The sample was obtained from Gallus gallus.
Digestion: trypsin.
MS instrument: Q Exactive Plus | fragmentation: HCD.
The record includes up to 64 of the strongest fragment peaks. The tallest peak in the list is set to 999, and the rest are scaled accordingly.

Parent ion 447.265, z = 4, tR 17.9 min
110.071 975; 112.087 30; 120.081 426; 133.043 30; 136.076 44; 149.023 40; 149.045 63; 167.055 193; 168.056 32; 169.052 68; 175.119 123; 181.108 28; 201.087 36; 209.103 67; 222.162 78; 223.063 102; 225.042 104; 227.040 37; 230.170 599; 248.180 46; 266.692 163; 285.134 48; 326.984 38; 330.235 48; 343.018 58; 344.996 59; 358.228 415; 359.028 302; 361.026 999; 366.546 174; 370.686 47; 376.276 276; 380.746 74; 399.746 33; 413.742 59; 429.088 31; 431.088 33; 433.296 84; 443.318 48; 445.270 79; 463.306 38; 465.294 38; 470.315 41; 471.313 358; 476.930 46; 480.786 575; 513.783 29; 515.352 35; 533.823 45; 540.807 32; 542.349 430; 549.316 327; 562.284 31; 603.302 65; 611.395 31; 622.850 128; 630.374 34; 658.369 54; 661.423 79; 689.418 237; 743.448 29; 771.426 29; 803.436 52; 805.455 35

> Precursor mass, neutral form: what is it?
Mass (neutral) 1785.031 Da, computed as (m/z − 1.00728) × 4.

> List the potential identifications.
[+229.1629]-QIAFHAELDRK[+229.1629] - 99%

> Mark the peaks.
376.28 [y1], 266.69 [y2²⁺], 380.75 [y4²⁺], 445.27 [y5²⁺], 480.79 [y6²⁺], 549.32 [y7²⁺], 366.55 [y7³⁺], 622.85 [y8²⁺], 658.37 [y9²⁺], 358.23 [b1], 471.31 [b2], 542.35 [b3], 689.42 [b4], 413.74 [b5²⁺], 513.78 [b7²⁺], 515.35 [y2-NH3], 630.37 [y3-NH3], 540.81 [y7-NH3²⁺], 330.24 [a1], 443.32 [a2], 661.42 [a4], 181.11 [int HA-CO], 201.09 [int AE], 209.10 [int HA], 285.13 [int FH], 110.07 [immonium H], 112.09 [immonium R-NH3], 120.08 [immonium F], 230.17 [tag ion]

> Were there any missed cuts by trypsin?
Uncut after R10; total 1.

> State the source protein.
DCC-interacting protein 13-alpha (APPL1, A0A8V1ACC0), residues 622 to 632.